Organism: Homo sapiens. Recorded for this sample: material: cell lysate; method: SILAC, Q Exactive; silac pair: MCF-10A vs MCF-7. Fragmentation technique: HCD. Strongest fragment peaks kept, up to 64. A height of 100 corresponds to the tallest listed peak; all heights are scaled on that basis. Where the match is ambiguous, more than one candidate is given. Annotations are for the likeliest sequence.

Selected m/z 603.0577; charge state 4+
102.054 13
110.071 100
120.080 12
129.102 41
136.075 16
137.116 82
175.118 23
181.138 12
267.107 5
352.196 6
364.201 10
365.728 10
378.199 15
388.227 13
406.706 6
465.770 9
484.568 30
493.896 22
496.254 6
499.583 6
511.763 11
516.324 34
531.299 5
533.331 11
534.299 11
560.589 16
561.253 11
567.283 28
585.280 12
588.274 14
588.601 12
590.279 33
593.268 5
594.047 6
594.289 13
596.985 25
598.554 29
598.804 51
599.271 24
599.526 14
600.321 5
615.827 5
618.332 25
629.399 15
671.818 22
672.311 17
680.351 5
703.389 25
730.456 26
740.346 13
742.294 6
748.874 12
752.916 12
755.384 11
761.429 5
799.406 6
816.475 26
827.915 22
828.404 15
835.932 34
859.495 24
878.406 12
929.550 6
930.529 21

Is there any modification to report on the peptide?
Negative.

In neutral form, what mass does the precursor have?
2408.202 Da = 4 × (m/z − 1.00728).

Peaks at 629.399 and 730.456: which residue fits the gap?
That is a gap of 101.057, so it matches threonine (T) (residue mass 101.048).

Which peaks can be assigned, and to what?
110.071 imm H, 598.804 prec-NH3++++, 516.324 y4, 590.279 b10++, 598.554 prec-H2O++++, 730.456 y6, 618.332 b5, 859.495 y7, 175.118 y1, 827.915 y14++, 671.818 b11++, 493.896 b12+++, 930.529 y8, 560.589 b14+++, 136.075 imm Y, 378.199 b6++, 629.399 y5, 388.227 y3, 740.346 b12++, 102.054 imm E, 120.080 imm F, 748.874 y12++, 534.299 y9++, 755.384 b6, 365.728 y6++, 465.770 y8++, 799.406 y13++, 406.706 b7++, 499.583 y12+++, 267.107 int. HE, 600.321 b5-H2O, 615.827 y10++, 531.299 b4, 680.351 y11++

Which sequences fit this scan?
RLNFSHGTHEYHAETIKNVR
Confidence: secure, 99%
Also possible: none close

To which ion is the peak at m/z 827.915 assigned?
The annotation at m/z 827.915 is y14++, which stands for the last 14 residues (GTHEYHAETIKNVR), charge 2+.

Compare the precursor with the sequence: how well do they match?
Calculated m/z 603.0597 implies an error of -3.3 ppm.

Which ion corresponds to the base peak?
The peak at m/z 110.071 is imm H: the immonium ion of histidine.